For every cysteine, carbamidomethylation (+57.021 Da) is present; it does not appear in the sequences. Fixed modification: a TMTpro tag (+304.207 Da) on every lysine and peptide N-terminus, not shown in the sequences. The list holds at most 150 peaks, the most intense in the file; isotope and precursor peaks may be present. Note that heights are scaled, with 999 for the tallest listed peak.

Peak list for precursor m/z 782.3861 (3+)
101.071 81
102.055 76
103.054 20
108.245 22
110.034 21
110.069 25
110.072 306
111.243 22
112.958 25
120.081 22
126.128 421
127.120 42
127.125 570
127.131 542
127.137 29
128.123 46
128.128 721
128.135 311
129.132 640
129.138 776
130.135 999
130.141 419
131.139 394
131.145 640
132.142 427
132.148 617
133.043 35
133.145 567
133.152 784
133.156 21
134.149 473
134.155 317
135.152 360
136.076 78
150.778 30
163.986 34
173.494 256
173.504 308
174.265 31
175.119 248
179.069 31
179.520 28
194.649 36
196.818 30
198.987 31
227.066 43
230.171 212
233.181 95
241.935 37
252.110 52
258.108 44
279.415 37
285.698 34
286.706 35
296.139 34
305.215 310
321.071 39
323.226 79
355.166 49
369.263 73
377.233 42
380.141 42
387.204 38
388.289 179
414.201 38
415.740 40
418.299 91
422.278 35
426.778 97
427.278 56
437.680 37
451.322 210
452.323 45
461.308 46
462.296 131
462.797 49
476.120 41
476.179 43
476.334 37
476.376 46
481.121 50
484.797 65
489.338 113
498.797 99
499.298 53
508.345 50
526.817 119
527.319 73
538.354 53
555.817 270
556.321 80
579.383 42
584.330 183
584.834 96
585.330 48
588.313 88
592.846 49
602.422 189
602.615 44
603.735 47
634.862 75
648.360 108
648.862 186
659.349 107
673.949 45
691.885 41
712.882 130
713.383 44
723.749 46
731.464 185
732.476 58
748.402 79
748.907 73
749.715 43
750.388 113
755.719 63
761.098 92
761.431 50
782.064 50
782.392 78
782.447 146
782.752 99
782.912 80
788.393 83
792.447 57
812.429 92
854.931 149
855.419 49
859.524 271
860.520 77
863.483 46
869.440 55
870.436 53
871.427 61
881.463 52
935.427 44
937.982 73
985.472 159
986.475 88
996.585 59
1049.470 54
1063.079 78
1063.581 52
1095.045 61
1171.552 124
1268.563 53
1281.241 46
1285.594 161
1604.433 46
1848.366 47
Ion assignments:
175.119: y1+
588.313: y5+
659.349: y6+
788.393: y7+
935.427: y8+
1049.470: y9+
418.299: b1+
489.338: b2+
602.422: b3+
731.464: b4+
859.524: b5+
996.585: b6+
498.797: b6++
555.817: b7++
648.862: b8++
871.427: y8-CH4SO+
985.472: y9-CH4SO+
1171.552: y10-CH4SO+
1285.594: y11-CH4SO+
782.392: prec+++
414.201: AVQD internal
101.071: immonium Q
102.055: immonium E
110.072: immonium H
305.215: intact tag
126.128: reporter
127.120: reporter
127.125: reporter
127.131: reporter
127.137: reporter
128.123: reporter
128.128: reporter
128.135: reporter
129.132: reporter
129.138: reporter
130.135: reporter
130.141: reporter
131.139: reporter
131.145: reporter
132.142: reporter
132.148: reporter
133.145: reporter
133.152: reporter
133.156: reporter
134.149: reporter
134.155: reporter
135.152: reporter
499.298: b6++ M+1
556.321: b7++ M+1
860.520: b5+ M+1
986.475: y9-CH4SO+ M+1
Peptide call: LALEQHNWNM[Oxidation]EAAVQDR (probable, 90%)
Mods: oxidation on M10
Elemental formula: C94[13C]7H158N28[15N]2O32S
Mass error: -8.1 ppm
Matched intensity: 68%
Species: Mus musculus
Precursor neutral mass: 2344.136 Da
Residues the ladder does not order: A13-D16

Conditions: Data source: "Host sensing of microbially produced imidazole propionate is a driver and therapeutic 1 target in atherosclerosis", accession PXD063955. Origin (species): Mus musculus. The enzyme used for digestion was trypsin. The peptide ions were fragmented by HCD; the mass spectrometer was Orbitrap Fusion.